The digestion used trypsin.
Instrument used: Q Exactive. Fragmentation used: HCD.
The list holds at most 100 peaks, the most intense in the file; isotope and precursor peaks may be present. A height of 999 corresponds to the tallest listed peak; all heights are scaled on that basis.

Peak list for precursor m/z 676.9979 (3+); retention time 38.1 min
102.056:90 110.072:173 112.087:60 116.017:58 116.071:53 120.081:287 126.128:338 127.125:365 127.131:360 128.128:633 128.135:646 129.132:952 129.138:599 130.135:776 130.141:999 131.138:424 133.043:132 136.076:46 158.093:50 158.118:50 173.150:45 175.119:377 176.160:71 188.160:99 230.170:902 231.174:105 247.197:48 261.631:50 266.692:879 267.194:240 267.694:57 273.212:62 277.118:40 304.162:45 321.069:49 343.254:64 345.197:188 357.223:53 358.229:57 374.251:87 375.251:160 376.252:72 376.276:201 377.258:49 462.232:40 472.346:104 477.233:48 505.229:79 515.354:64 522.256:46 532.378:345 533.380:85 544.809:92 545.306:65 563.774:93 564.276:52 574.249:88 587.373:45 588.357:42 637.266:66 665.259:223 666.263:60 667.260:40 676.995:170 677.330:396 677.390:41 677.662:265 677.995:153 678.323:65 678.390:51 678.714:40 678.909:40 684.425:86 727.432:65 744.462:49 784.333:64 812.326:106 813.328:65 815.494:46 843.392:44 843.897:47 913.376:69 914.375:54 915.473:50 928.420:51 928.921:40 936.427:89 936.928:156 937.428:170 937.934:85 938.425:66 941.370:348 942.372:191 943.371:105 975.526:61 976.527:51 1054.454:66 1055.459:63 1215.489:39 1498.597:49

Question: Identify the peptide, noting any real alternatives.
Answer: (tmt)-DC(cam)C(cam)FEIC(cam)APDK(tmt)R 99%

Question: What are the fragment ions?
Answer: 130.141 tag reporter, 129.132 tag reporter, 230.170 cleaved tag, 266.692 y(2)++, 130.135 tag reporter, 128.135 tag reporter, 128.128 tag reporter, 129.138 tag reporter, 131.138 tag reporter, 677.330 precursor+++ isotope, 175.119 y(1)+, 127.125 tag reporter, 127.131 tag reporter, 941.370 b(5)+, 532.378 y(2)+, 126.128 tag reporter, 120.081 imm(F), 677.662 precursor+++ 2nd isotope, 267.194 y(2)++ isotope, 665.259 b(3)+, 942.372 b(5)+ isotope, 345.197 b(1)+, 676.995 precursor+++, 677.995 precursor+++ 3rd isotope, 133.043 imm(C(cam)), 812.326 b(4)+, 943.371 b(5)+ 2nd isotope, 231.174 cleaved tag isotope, 544.809 y(7)++, 102.056 imm(E), 533.380 y(2)+ isotope, 505.229 b(2)+, 913.376 a(5)+, 637.266 a(3)+, 1054.454 b(6)+, 813.328 b(4)+ isotope, 545.306 y(7)++ isotope, 727.432 y(4)-NH3+, 515.354 y(2)-NH3+, 784.333 a(4)+, 1055.459 b(6)+ isotope, 975.526 y(6)+, 112.087 imm(R-NH3), 666.263 b(3)+ isotope, 267.694 y(2)++ 2nd isotope, 914.375 a(5)+ isotope, 976.527 y(6)+ isotope, 158.093 y(1)-NH3+, 321.069 internal-C(cam)C(cam), 744.462 y(4)+, 477.233 a(2)+, 815.494 y(5)+, 277.118 internal-FE, 667.260 b(3)+ 2nd isotope